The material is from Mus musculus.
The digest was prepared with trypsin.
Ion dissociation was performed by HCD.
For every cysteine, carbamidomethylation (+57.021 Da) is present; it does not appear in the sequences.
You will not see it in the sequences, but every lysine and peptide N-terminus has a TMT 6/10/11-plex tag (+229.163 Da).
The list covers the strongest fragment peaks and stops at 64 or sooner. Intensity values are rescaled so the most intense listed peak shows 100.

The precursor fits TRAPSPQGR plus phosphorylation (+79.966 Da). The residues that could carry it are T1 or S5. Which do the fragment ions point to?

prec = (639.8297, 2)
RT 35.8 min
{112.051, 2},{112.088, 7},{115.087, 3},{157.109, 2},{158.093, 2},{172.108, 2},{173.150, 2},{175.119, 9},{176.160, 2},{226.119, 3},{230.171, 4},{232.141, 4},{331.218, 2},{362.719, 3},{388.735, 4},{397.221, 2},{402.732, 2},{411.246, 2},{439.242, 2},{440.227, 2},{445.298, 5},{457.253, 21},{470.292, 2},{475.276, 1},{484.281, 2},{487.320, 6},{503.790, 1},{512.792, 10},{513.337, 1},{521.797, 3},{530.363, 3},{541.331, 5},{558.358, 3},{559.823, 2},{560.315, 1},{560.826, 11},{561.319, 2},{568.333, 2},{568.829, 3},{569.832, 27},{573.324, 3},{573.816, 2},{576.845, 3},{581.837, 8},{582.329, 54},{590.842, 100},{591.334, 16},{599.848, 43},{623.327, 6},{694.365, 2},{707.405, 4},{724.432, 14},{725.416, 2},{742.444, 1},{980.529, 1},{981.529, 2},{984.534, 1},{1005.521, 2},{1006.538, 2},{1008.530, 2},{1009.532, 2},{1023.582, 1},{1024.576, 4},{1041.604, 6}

So it is S5: TRAPS(ph)PQGR. S5 accounts for b1 at 331.218, b2 at 487.320 and b3 at 558.358, which T1 cannot do.

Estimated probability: 99%
Fragment matches: [(590.842, "precursor-H3PO4^2"), (457.253, "y4"), (724.432, "b5-H3PO4"), (175.119, "y1"), (112.088, "Imm-R-NH3"), (623.327, "y6-H3PO4"), (487.320, "b2"), (541.331, "b3-NH3"), (230.171, "intact tag"), (232.141, "y2"), (530.363, "a3"), (558.358, "b3"), (226.119, "int. PQ"), (362.719, "b5-H3PO4^2"), (694.365, "y7-H3PO4"), (439.242, "y4-H2O"), (440.227, "y4-NH3"), (470.292, "b2-NH3"), (331.218, "b1"), (158.093, "y1-NH3"), (157.109, "y1-H2O"), (411.246, "b6-H3PO4^2"), (475.276, "b7-H3PO4^2"), (503.790, "b8-H3PO4^2")]